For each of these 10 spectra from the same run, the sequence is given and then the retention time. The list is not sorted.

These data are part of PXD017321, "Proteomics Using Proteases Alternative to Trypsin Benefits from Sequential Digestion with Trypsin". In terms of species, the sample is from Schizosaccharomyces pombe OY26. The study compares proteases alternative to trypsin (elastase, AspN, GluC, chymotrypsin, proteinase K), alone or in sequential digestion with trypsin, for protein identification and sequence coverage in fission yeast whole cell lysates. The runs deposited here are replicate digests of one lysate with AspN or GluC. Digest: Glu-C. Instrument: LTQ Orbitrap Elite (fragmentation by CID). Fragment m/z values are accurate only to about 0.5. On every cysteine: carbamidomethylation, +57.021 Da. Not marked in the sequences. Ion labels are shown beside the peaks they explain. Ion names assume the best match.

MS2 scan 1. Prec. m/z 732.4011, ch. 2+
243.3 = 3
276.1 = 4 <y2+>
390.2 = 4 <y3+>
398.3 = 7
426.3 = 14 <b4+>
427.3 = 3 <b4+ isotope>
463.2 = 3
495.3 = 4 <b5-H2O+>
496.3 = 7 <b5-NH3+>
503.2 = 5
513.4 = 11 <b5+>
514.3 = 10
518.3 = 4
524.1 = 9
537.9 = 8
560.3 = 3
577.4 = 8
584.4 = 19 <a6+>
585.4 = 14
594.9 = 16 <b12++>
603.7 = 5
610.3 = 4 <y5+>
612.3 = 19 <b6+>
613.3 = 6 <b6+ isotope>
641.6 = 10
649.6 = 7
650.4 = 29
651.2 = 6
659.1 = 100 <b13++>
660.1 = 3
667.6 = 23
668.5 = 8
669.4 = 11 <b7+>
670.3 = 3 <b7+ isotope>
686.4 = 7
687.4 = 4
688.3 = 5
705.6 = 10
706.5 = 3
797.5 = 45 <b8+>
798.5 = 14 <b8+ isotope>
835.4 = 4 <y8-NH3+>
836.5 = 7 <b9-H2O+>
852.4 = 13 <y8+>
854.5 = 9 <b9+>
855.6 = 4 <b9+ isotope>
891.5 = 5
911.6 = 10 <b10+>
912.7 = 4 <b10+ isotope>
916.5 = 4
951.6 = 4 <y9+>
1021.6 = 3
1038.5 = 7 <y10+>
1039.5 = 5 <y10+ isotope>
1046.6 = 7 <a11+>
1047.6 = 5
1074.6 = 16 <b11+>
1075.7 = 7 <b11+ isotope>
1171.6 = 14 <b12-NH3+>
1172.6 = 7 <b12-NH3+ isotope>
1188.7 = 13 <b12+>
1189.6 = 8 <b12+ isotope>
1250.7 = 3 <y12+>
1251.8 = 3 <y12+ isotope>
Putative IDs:
* GRVISVGKGGYNKE [99%]
RT: 38.1 min

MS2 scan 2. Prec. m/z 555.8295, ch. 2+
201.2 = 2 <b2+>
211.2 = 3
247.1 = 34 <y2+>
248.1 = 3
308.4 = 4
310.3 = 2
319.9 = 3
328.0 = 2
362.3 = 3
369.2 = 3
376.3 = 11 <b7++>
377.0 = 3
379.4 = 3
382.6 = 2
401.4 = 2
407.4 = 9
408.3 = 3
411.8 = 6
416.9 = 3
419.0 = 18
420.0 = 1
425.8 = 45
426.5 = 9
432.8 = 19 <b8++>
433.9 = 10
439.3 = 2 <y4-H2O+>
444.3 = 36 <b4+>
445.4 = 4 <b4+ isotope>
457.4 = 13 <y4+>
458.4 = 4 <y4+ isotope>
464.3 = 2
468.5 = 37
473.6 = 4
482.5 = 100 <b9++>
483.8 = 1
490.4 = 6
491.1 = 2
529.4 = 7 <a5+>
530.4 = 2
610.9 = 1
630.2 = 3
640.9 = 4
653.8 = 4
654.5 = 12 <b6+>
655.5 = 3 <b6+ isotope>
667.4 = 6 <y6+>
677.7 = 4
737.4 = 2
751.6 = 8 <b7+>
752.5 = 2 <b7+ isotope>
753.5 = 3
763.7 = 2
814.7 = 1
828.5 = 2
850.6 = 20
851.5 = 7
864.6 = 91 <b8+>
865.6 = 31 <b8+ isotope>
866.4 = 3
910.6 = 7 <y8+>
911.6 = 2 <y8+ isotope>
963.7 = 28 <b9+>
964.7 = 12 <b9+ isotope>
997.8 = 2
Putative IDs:
* ISSRLPPIVE [98%]
RT: 76.7 min

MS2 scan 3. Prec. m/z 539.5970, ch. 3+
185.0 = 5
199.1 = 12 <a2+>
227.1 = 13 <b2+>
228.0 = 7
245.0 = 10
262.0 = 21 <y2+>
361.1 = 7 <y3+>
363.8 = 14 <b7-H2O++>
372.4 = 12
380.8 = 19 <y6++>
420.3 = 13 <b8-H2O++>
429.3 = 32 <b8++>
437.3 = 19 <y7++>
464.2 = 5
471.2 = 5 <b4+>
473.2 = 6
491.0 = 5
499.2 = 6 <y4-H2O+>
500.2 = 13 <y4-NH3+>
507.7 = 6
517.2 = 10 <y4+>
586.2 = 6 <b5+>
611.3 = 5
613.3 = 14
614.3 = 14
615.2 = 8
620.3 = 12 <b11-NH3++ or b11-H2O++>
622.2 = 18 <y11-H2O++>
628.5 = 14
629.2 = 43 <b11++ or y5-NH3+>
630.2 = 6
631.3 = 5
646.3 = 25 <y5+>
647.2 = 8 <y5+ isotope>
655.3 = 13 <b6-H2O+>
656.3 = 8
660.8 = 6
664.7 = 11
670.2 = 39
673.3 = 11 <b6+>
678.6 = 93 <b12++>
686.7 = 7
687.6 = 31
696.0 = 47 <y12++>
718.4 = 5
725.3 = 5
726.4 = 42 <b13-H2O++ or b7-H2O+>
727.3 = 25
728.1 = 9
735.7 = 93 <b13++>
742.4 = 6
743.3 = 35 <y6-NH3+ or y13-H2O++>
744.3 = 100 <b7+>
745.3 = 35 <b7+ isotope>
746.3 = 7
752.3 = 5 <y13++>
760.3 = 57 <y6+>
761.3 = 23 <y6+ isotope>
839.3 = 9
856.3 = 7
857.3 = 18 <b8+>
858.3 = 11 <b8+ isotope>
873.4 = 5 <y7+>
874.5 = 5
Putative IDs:
* LLEDDSALNERVNE [99%]
RT: 74.8 min

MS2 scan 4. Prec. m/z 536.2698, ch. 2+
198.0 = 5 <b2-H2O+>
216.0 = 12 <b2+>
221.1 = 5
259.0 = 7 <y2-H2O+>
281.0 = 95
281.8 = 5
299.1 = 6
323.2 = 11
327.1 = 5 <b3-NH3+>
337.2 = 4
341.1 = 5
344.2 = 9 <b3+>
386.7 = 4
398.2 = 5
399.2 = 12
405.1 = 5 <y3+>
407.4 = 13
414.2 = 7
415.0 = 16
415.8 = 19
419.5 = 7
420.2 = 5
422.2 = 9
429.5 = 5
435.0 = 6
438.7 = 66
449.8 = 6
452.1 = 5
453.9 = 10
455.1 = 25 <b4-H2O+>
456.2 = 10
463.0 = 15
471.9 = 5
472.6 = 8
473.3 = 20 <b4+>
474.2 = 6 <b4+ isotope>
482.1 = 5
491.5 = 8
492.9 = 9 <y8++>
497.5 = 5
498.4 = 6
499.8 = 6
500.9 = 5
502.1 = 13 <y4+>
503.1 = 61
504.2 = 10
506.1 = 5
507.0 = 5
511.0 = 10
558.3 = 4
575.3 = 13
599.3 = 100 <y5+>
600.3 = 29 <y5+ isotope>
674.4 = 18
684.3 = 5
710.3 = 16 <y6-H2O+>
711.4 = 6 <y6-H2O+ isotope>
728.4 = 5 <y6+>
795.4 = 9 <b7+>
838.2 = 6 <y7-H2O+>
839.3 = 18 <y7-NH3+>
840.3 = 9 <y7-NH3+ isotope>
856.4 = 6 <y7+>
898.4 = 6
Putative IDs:
* SKQEPPKEE [99%]
RT: 27.0 min

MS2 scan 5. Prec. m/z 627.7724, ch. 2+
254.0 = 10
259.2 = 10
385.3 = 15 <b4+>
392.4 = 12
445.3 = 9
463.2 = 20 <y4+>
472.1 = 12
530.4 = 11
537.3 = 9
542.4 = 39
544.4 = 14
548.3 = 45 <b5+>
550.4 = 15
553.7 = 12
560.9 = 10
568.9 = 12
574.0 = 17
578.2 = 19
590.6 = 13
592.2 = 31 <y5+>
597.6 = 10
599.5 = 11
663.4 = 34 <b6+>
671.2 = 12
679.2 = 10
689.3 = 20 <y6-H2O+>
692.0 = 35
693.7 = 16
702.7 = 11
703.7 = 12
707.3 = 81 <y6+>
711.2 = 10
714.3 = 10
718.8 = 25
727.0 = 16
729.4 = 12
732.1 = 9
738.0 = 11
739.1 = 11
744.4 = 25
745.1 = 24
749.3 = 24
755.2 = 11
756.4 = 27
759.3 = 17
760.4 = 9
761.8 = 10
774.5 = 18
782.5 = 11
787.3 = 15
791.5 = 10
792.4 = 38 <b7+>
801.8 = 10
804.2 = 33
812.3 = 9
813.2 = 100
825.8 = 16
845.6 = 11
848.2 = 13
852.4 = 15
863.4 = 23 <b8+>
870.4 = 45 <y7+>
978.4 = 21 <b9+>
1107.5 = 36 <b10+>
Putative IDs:
* VTAIYDEADEE [99%]
RT: 75.7 min

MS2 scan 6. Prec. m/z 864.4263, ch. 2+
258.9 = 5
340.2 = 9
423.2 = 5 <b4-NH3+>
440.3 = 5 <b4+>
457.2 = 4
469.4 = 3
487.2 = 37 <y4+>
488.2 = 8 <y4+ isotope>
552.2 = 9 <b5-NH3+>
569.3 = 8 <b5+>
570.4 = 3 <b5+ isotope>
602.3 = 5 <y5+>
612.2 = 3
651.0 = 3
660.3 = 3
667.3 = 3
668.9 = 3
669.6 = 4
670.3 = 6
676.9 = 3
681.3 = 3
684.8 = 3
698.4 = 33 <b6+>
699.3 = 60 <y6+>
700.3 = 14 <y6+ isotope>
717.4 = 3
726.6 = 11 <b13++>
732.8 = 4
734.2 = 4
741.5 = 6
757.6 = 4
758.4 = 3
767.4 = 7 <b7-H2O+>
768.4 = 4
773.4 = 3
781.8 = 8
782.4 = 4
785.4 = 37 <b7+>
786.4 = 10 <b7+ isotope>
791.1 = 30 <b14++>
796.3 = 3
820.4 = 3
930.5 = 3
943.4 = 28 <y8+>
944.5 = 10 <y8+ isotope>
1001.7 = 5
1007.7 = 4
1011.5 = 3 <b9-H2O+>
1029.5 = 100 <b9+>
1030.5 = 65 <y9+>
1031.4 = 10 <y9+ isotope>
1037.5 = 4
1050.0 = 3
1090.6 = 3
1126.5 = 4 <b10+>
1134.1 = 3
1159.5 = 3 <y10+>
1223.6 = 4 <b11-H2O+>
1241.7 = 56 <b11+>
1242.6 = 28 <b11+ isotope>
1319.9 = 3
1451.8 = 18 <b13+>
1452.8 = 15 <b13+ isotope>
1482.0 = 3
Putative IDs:
* VRIAEESPFPDPIEE [99%]
RT: 95.6 min

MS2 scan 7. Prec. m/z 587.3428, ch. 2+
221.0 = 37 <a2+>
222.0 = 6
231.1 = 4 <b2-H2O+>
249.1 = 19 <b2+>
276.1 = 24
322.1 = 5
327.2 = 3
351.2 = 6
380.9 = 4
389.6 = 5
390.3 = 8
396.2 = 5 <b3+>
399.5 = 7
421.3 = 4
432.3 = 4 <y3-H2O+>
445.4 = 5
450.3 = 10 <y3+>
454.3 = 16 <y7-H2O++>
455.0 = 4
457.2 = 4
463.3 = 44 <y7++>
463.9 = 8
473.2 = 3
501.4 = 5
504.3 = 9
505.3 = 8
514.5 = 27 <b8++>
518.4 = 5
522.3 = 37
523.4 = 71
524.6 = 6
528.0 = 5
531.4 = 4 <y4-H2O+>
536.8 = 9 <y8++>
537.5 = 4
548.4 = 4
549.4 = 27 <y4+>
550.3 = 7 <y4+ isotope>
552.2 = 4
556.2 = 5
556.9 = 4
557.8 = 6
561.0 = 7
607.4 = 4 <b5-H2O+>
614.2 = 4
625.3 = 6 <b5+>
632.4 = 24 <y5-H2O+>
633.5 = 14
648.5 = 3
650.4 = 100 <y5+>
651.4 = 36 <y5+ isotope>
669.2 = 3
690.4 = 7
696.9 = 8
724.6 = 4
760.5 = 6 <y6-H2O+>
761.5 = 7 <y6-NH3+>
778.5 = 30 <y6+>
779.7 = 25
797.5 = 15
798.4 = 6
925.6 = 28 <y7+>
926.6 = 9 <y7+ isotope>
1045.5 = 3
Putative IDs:
* TFFKTVFRK [99%]
RT: 54.5 min

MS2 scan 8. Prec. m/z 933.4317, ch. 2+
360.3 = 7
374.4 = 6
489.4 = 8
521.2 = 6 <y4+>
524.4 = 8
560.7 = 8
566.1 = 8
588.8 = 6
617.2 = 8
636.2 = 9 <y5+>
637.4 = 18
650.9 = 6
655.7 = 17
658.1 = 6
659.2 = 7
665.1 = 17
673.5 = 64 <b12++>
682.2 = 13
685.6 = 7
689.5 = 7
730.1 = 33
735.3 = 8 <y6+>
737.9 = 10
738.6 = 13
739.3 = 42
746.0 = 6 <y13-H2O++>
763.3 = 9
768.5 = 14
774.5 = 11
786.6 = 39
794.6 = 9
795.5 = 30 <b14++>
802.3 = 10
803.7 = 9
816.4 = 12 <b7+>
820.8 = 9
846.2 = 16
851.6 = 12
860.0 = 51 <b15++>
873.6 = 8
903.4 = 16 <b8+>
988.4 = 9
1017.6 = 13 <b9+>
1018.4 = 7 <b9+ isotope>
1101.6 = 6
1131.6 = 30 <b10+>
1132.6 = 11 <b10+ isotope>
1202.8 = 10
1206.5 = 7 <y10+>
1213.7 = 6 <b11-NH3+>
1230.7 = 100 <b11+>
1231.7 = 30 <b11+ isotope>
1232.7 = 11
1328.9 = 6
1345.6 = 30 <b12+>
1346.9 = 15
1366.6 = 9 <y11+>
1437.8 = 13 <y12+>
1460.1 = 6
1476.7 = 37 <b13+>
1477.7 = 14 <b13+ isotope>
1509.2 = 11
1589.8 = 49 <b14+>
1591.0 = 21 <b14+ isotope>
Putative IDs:
* MLIAACRSNNVDMLEE [99%]
RT: 85.9 min

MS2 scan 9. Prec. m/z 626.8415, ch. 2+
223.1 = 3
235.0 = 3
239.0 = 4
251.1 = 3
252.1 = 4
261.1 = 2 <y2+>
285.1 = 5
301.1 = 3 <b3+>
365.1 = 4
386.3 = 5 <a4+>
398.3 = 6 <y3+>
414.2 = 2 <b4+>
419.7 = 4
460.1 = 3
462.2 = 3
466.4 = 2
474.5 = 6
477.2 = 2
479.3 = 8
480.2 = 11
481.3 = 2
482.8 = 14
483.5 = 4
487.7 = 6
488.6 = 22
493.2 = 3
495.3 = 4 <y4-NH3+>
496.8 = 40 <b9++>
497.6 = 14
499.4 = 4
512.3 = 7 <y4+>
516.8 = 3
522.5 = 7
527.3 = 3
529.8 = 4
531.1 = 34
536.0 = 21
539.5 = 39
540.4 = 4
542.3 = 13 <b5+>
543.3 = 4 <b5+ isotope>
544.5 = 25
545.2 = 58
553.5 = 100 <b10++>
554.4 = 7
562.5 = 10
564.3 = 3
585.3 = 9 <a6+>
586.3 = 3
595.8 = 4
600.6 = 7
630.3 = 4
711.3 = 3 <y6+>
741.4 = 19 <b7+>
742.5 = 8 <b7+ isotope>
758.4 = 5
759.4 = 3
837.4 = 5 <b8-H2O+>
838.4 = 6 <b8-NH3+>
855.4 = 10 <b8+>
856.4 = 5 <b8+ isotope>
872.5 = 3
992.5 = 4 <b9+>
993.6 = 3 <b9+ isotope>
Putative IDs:
* SGRIQAKNHLE [99%]
RT: 31.6 min

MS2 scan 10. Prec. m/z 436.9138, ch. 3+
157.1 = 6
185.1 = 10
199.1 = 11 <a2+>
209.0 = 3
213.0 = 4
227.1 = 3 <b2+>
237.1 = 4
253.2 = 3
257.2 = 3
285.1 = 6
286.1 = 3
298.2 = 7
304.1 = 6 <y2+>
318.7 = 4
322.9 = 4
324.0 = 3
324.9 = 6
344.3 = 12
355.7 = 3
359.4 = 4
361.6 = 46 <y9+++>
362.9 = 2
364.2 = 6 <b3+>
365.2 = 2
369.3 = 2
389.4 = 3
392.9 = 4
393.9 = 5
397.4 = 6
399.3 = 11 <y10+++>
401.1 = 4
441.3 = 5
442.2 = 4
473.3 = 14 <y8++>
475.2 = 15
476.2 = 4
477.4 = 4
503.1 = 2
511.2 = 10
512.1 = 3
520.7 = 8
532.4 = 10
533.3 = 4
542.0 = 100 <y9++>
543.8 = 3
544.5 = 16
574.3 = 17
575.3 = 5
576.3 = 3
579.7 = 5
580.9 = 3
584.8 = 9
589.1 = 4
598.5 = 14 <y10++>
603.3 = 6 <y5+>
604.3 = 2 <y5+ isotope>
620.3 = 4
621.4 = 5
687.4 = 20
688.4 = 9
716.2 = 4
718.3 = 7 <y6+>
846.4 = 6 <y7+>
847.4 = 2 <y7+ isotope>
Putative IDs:
* IIHVKDALDRE [99%]
RT: 50.8 min